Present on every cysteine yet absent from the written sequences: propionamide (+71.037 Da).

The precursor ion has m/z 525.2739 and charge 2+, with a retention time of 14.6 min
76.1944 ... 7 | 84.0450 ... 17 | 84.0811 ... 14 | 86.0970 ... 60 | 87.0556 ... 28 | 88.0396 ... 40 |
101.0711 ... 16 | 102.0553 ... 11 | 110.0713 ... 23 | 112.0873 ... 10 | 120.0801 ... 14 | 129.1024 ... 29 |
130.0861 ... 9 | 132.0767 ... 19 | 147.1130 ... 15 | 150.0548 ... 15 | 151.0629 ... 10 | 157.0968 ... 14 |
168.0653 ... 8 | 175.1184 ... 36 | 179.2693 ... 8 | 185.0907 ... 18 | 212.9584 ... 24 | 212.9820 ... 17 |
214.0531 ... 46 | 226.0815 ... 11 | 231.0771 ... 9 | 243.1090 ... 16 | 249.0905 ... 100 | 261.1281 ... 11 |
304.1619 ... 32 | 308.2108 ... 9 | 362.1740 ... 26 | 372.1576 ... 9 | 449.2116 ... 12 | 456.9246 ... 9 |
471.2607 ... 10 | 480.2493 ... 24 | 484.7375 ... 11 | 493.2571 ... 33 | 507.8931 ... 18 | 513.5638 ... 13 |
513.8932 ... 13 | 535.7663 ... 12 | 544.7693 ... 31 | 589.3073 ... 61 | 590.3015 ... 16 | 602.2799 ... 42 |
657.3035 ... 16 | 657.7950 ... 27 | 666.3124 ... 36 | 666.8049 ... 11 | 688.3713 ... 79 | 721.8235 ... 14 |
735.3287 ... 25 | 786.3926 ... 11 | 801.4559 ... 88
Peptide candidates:
1. TM[+15.9949]IVSQAQR | 99%
PTMs: oxidation on M2 | Precursor mass error: -0.3 ppm | Intensity explained: 39% | Bond coverage: 4 of 8 | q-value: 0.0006 | Species: Bos taurus | Neutral mass: 1048.533 Da | Order not shown by the fragments: T1-M2, S5-Q8
Peak annotations:
76.1944 ... 7 "n/a" | 84.0450 ... 17 "imm. Q-NH3" | 84.0811 ... 14 "n/a" | 86.0970 ... 60 "imm. L/I" | 87.0556 ... 28 "n/a" | 88.0396 ... 40 "n/a" |
101.0711 ... 16 "imm. Q" | 102.0553 ... 11 "n/a" | 110.0713 ... 23 "n/a" | 112.0873 ... 10 "imm. R-NH3" | 120.0801 ... 14 "n/a" | 129.1024 ... 29 "n/a" |
130.0861 ... 9 "n/a" | 132.0767 ... 19 "n/a" | 147.1130 ... 15 "n/a" | 150.0548 ... 15 "n/a" | 151.0629 ... 10 "n/a" | 157.0968 ... 14 "n/a" |
168.0653 ... 8 "n/a" | 175.1184 ... 36 "y1" | 179.2693 ... 8 "n/a" | 185.0907 ... 18 "b2-CH4SO" | 212.9584 ... 24 "n/a" | 212.9820 ... 17 "n/a" |
214.0531 ... 46 "n/a" | 226.0815 ... 11 "n/a" | 231.0771 ... 9 "b2-H2O" | 243.1090 ... 16 "n/a" | 249.0905 ... 100 "b2" | 261.1281 ... 11 "n/a" |
304.1619 ... 32 "n/a" | 308.2108 ... 9 "n/a" | 362.1740 ... 26 "b3" | 372.1576 ... 9 "n/a" | 449.2116 ... 12 "n/a" | 456.9246 ... 9 "n/a" |
471.2607 ... 10 "n/a" | 480.2493 ... 24 "n/a" | 484.7375 ... 11 "n/a" | 493.2571 ... 33 "n/a" | 507.8931 ... 18 "n/a" | 513.5638 ... 13 "n/a" |
513.8932 ... 13 "n/a" | 535.7663 ... 12 "n/a" | 544.7693 ... 31 "n/a" | 589.3073 ... 61 "y5" | 590.3015 ... 16 "n/a" | 602.2799 ... 42 "n/a" |
657.3035 ... 16 "n/a" | 657.7950 ... 27 "n/a" | 666.3124 ... 36 "n/a" | 666.8049 ... 11 "n/a" | 688.3713 ... 79 "y6" | 721.8235 ... 14 "n/a" |
735.3287 ... 25 "n/a" | 786.3926 ... 11 "n/a" | 801.4559 ... 88 "y7"

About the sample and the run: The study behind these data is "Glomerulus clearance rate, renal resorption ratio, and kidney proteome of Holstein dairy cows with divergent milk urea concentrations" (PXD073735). Source species: Bos taurus. Experimental condition: strain: German Holstein; material: kidney cortex and medulla; medium: total mixed ration, 15% crude protein. The peptides come from proteins digested with trypsin. Spectra from Q Exactive HF.